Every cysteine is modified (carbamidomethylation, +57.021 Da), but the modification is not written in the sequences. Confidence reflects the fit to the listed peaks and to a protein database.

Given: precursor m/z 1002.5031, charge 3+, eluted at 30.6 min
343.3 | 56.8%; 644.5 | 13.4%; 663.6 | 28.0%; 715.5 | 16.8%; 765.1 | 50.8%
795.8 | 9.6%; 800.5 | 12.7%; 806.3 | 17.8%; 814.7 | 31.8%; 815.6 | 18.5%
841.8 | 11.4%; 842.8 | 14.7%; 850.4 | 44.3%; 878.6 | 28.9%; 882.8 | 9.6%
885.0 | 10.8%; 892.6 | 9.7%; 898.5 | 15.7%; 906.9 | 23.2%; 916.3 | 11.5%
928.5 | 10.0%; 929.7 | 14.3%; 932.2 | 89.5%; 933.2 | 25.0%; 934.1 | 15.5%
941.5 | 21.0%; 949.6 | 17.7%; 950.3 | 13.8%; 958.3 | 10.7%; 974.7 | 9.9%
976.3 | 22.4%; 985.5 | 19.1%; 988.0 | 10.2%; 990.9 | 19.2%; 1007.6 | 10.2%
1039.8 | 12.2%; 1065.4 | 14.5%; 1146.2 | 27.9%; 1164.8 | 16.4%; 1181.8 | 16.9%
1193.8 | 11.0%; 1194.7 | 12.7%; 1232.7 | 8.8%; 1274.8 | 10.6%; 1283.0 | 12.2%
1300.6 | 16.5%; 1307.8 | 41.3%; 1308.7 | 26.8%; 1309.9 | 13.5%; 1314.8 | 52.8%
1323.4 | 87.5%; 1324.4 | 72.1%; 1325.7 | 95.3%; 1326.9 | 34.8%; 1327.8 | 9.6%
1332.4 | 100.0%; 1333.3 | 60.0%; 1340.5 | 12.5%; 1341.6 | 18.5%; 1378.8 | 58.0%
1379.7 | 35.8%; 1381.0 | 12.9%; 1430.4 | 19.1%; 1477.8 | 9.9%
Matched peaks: 343.3 y3; 644.5 y6; 715.5 y7; 765.1 b13^2; 814.7 b14^2; 878.6 y8; 906.9 b16^2; 928.5 b8; 941.5 y24^3; 1007.6 y9; 1039.8 y18^2; 1146.2 b19^2; 1181.8 b20^2; 1193.8 y10; 1283.0 b22^2; 1307.8 y11; 1308.7 y11 M+1; 1323.4 b23-H2O^2; 1332.4 b23^2; 1378.8 y12; 1379.7 y12 M+1; 1381.0 b24^2; 1430.4 b25^2; 1477.8 y13
Assignment: ALEM(ox)KPLETQENQVANWEYATTVPVK 0.99
Elemental formula: C133H209N33O44S | Theoretical neutral mass: 3004.4852 Da | Precursor mass error: +0.8 ppm | Explained intensity: 44% | Backbone bonds with an ion: 14 of 25 | Source protein: Pyruvate:ferredoxin oxidoreductase (nifJ, A0AAC9W427) | Position in protein: 763-788 | Organism: Eubacterium limosum | Observed mass: 3004.487 Da

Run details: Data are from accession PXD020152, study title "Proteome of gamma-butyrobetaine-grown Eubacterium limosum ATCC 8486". organism=Eubacterium limosum. Recorded for this sample: strain: ATCC 8486; genome: CP019962.1; material: cells; treatment: gamma-butyrobetaine as growth substrate; dose: 50 mM; medium: defined anaerobic low salt medium. Enzymatic digestion was performed using trypsin. The instrument in this experiment was Orbitrap Fusion. Fragment m/z values are accurate only to about 0.5.